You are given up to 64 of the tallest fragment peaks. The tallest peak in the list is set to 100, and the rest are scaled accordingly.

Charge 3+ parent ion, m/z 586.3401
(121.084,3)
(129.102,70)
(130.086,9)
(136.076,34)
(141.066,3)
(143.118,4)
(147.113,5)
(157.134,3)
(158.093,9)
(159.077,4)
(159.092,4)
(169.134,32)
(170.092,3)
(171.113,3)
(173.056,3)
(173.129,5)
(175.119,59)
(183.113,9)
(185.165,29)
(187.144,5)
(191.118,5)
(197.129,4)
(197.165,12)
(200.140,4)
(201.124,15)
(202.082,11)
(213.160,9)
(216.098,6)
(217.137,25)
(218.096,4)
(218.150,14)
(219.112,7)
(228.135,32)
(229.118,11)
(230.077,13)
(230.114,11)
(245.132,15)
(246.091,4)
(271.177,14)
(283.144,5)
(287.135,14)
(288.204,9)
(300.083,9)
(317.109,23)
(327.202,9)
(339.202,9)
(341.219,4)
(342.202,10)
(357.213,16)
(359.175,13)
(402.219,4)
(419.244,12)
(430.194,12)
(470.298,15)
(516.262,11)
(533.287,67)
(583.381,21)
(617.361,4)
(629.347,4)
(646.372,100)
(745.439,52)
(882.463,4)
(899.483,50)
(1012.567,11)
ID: KLDILSNDLVINMLR, near certain
Mods: none | Formula: C77H137N21O23S | Theoretical neutral mass: 1755.9917 Da | Bonds covered: 10 of 14 | Order not fixed by the main ion series: K1-D3, S6-D8
Assigned peaks: 175.119 [y1] | 288.204 [y2] | 419.244 [y3] | 533.287 [y4] | 646.372 [y5] | 745.439 [y6] | 357.213 [b3] | 470.298 [b4] | 583.381 [b5] | 899.483 [b8] | 1012.567 [b9] | 158.093 [y1-NH3] | 271.177 [y2-NH3] | 402.219 [y3-NH3] | 516.262 [y4-NH3] | 629.347 [y5-NH3] | 339.202 [b3-H2O] | 882.463 [b8-NH3] | 173.129 [int. LS-CO] | 183.113 [int. LS-H2O] | 185.165 [int. LV-CO] | 200.140 [int. IN-CO] | 201.124 [int. LS] | 202.082 [int. SN] | 213.160 [int. LV] | 217.137 [int. ML-CO] | 218.096 [int. NM-CO] | 228.135 [int. IN] | 229.118 [int. LD] | 230.077 [int. ND] | 245.132 [int. ML] | 246.091 [int. NM] | 317.109 [int. SND] | 327.202 [int. VIN] | 342.202 [int. LDI] | 359.175 [int. INM] | 430.194 [int. LSND]

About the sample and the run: Digestion protease: trypsin. Instrument used: Q Exactive. Fragmentation used: HCD.